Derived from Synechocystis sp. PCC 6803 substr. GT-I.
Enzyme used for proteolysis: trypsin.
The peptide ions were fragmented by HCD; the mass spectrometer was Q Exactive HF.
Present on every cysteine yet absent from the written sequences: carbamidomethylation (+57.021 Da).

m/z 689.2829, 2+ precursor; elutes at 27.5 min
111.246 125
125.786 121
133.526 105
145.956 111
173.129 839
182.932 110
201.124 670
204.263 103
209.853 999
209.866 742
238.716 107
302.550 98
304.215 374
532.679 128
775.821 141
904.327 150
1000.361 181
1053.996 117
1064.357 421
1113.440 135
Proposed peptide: TVICCDYGM[Oxidation]SR, 0.90
Mods: oxidation on M9 | Chemical formula: C54H88N16O20S3 | Calculated monoisotopic mass: 1376.5523 Da | Observed mass: 1376.551 Da | Stretches of unproven order: T1-V2, C5-R11
Annotation:
904.327 y7
1064.357 y8
532.679 y8^2+
201.124 b2
1000.361 y8-CH4SO
1113.440 y9-CH4SO
173.129 a2